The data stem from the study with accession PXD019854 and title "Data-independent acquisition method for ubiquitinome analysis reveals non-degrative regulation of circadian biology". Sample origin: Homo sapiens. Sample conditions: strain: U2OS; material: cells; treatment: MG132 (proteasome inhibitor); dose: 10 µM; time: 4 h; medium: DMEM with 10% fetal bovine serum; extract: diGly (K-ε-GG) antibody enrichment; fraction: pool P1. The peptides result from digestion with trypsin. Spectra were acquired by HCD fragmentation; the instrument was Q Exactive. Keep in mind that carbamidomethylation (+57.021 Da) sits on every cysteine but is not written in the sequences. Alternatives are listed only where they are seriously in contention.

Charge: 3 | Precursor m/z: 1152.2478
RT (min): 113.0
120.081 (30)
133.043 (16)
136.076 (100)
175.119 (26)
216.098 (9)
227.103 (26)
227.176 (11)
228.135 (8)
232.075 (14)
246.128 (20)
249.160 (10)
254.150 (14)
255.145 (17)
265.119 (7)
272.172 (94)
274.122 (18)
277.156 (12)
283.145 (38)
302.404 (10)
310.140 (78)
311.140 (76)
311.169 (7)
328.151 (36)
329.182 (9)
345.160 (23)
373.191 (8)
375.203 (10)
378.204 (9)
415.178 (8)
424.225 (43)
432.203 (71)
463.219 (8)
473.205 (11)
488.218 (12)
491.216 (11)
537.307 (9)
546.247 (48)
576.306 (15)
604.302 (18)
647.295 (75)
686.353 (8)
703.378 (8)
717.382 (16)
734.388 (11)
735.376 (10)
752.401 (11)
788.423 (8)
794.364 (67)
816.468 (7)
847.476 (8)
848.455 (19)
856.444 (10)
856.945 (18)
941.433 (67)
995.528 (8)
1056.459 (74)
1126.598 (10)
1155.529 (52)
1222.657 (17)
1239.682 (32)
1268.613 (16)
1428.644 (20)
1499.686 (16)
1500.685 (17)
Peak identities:
mz,ion
120.081,immonium F
133.043,immonium C(cam)
136.076,immonium Y
175.119,y1
216.098,int(NT)
227.103,int(PE)
227.176,int(IL)
228.135,int(LN)
232.075,int(AC)
246.128,int(CL-28)
249.160,int(YI-28)
255.145,y2-17
265.119,int(TY)
272.172,y2
274.122,int(CL)
277.156,int(YI)
283.145,a2
310.140,int(PET-18)
311.140,b2
328.151,int(PET)
329.182,int(LNT)
345.160,int(LAC)
373.191,int(CLV)
375.203,int(LFN)
378.204,int(TYL)
415.178,y3-17
424.225,b3
432.203,y3
488.218,int(CLVD)
491.216,int(PETY)
537.307,b4
546.247,y4
604.302,int(PETYL)
647.295,y5
717.382,int(PETYLL)
734.388,b6-18
735.376,b6-17
752.401,b6
794.364,y6
847.476,b7-18
848.455,b7-17
941.433,y7
995.528,b8-17
1056.459,y8
1126.598,b9
1155.529,y9
1222.657,b10-17
1239.682,b10
1268.613,y10
1428.644,y11
1499.686,y12
1500.685,y12 iso1
Best hit: FYILNTLFNLPETYLLACLVDFFTNCPR
Confidence in the match: 0.99
PTMs: only the fixed ones
Chemical formula: C163H240N36O43S2
Calculated mass: 3453.7141 Da
Precursor mass error: +2.1 ppm
Backbone bonds with an ion: 18 of 27
Protein: Cytosolic purine 5'-nucleotidase (NT5C2, P49902)
Precursor neutral mass: 3453.722 Da
Residues the ladder does not order: F1-Y2, N5-T6, L7-N9, P11-L16